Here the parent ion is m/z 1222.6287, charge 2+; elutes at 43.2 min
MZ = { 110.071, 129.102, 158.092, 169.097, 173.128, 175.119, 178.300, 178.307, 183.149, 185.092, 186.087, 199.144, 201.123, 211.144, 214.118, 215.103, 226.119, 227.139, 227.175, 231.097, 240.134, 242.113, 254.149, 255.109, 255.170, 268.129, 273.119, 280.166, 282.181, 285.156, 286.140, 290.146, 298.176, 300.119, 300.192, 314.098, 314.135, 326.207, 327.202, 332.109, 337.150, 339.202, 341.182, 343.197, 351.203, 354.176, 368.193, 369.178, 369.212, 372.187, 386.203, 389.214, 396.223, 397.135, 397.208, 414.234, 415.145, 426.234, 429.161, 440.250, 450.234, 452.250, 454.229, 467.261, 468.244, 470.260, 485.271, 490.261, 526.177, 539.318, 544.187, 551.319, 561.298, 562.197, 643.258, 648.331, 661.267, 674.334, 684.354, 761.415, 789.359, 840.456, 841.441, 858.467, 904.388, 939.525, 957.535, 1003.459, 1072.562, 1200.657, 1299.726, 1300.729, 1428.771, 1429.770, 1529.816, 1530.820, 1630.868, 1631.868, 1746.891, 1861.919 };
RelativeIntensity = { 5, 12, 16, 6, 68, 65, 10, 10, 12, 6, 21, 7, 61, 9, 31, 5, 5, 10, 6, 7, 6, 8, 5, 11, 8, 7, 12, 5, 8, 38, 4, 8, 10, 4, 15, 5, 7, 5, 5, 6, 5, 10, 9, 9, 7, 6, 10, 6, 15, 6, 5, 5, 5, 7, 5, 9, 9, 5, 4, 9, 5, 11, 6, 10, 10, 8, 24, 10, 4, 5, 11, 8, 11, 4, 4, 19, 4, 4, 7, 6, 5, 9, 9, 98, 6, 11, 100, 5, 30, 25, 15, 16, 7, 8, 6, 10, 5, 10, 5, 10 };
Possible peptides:
1. SLVNAVDDTTEVKDVPISATVDR (firm, 99%)
PTMs: none
Chemical formula: C103H174N28O40
Bond coverage: 19 of 22
Precursor neutral mass: 2443.243 Da
Residues the ladder does not order: S1-L2, V6-D8
Interpreted peaks:
158.092 y1-17
173.128 a2
175.119 y1
183.149 internal PI-28
186.087 internal NA
201.123 b2
211.144 internal PI
214.118 internal VN
215.103 internal VD
231.097 internal TE
273.119 y2-17
280.166 internal PIS-18
282.181 b3-18
285.156 internal VNA
286.140 internal AVD
290.146 y2
298.176 internal PIS
300.192 b3
314.098 internal DDT-18
327.202 internal LVN
332.109 internal DDT
343.197 internal VKD
369.212 internal PISA
372.187 y3-17
389.214 y3
396.223 b4-18
397.208 b4-17
414.234 b4
440.250 internal KDVP
467.261 b5-18
468.244 b5-17
470.260 internal PISAT
485.271 b5
490.261 y4
561.298 y5
648.331 y6
761.415 y7
840.456 y8-18
841.441 y8-17
858.467 y8
939.525 y9-18
957.535 y9
1072.562 y10
1200.657 y11
1299.726 y12
1300.729 y12+i
1428.771 y13
1429.770 y13+i
1529.816 y14
1530.820 y14+i
1630.868 y15
1631.868 y15+i

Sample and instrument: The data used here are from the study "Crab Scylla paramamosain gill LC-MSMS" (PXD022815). The origin of the sample is Scylla paramamosain. Digested with trypsin. Fragmentation: HCD; instrument: Orbitrap Fusion Lumos.